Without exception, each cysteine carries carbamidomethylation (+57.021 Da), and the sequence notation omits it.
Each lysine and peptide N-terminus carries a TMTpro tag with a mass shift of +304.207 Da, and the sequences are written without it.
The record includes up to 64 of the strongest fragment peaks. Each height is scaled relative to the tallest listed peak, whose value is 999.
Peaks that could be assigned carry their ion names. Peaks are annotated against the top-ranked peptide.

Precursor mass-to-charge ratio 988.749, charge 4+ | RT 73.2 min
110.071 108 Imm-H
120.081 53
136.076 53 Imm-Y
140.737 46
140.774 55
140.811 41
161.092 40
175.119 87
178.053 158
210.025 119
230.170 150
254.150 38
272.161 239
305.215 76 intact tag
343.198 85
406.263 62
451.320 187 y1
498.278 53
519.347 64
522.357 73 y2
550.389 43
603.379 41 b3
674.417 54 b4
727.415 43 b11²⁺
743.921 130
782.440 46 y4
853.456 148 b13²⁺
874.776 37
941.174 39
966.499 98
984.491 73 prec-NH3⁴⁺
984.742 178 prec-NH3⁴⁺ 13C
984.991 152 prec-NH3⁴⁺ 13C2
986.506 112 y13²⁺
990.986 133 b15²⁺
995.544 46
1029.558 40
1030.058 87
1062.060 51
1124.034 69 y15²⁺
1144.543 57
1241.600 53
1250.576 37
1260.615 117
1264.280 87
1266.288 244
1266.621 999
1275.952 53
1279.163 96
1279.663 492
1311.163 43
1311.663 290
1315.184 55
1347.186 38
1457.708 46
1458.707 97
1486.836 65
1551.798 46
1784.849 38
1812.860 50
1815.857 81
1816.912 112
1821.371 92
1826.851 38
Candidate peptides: {"NALAHALQSSRHDCDLLREQYEEEMEAK": "90%"}
PTMs: only the fixed ones
Formula: C154[13C]14H269N45[15N]4O56S2
Monoisotopic mass: 3950.9500 Da
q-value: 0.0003
Organism: Mus musculus
Neutral mass: 3950.967 Da
Order taken from the database: N1-L3, H5-R11, H12-D13, C14-D15, L16-E24, M25-E26

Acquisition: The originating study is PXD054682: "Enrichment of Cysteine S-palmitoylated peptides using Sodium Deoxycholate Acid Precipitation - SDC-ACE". Species listed for the study: Acyrthosiphon pisum and Mus musculus. Sample details: material: tissue membrane protein fraction (pooled TMT mix of six tissues); tmt channels: kidney, heart, brain, liver, brown adipose tissue, white adipose tissue (2 replicates each), tissue mixture; extract: SDC-ACE enriched de-palmitoylated peptides; method: TMTpro labelling, high pH RP fractionation, Orbitrap Exploris 480, HCD; fraction: high pH fraction 05. Cleaved with trypsin. Precursors were fragmented using HCD.